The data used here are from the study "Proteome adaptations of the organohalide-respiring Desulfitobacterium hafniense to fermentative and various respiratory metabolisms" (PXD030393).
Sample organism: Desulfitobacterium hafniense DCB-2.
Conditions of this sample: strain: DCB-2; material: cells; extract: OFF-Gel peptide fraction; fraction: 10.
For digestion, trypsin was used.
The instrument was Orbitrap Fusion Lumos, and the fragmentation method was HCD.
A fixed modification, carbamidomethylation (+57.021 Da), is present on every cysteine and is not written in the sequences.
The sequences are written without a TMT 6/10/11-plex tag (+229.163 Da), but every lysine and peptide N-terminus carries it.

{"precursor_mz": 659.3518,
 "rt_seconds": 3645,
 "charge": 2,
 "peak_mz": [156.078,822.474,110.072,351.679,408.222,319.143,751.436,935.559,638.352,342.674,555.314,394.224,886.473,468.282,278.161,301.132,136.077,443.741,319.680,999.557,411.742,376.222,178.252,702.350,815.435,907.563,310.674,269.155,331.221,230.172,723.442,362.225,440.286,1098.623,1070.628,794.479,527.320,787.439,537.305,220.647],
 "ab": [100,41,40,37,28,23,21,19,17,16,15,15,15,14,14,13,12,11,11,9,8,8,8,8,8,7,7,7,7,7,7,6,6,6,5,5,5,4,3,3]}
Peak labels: 110.072: Imm-H; 136.077: Imm-Y; 156.078: y(1); 230.172: cleaved tag; 301.132: y(2)-H2O; 319.143: y(2); 331.221: b(1); 342.674: b(4)-H2O++; 351.679: b(4)++; 408.222: b(5)++; 440.286: a(2); 443.741: b(6)++; 468.282: b(2); 527.320: a(3); 537.305: b(3)-H2O; 555.314: b(3); 638.352: b(4)-CH4SO; 702.350: b(4); 751.436: b(5)-CH4SO; 787.439: a(5); 815.435: b(5); 822.474: b(6)-CH4SO; 886.473: b(6); 935.559: b(7)-CH4SO; 999.557: b(7); 1098.623: b(8)-CH4SO
Call: THSM[Oxidation]LALYH
Match probability: 99%
PTMs: oxidation on M4
Formula: C56[13C]4H93N14[15N]O16S
Protein match: Swt1-like HEPN domain-containing protein (Dhaf_0639, B8FV58)
Protein's organism: Desulfitobacterium hafniense
Observed mass: 1316.689 Da
Peptide ends: one end was not made by the enzyme